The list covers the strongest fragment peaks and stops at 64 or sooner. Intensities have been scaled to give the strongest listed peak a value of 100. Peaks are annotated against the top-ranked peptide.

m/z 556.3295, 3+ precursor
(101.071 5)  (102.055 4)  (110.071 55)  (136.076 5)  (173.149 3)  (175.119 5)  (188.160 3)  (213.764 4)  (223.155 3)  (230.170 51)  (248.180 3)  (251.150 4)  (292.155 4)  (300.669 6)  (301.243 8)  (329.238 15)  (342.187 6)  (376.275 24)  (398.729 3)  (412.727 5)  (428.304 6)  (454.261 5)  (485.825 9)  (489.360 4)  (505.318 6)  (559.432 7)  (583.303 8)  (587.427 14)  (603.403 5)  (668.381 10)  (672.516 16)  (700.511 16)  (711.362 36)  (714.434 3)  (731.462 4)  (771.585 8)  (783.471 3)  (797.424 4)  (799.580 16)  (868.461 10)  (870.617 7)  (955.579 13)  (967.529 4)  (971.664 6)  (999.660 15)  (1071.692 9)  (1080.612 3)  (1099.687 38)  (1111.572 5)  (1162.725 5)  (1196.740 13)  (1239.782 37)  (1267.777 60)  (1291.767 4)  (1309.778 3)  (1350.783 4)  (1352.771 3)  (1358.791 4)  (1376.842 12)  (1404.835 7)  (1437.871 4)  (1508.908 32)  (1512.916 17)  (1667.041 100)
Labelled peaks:
- imm. Q, 101.071
- imm. E, 102.055
- imm. H, 110.071
- intact tag, 230.170
- a1, 301.243
- b1, 329.238
- b2, 428.304
- b5 2+, 485.825
- a6, 1071.692
- b6, 1099.687
- b7, 1196.740
- a8, 1239.782
- b8, 1267.777
- a9, 1376.842
- b9, 1404.835
Peptide candidates:
1) (+229.16)-VVQGK(+229.16)EPAHLM, high
Modified residues: a TMT 6/10/11-plex tag on the N-terminus and a TMT 6/10/11-plex tag on K5; Monoisotopic mass: 1665.9642 Da; Error: +1.5 ppm; Matched intensity: 41%; Bonds covered: 7 of 10; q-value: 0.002; Cleavage: one end was not made by the enzyme

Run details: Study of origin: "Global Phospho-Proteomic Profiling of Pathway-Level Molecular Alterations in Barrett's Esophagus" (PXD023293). Sample source (organism): Homo sapiens. The sample: material: esophageal biopsy; multiplexed: Barrett's esophagus, paired adjacent normal and non-Barrett's control biopsies. Digestion protease: trypsin. Acquisition instrument: Q Exactive HF-X. These are deconvoluted peaks, so an ion of higher charge, the precursor included, can appear at its 1+ m/z.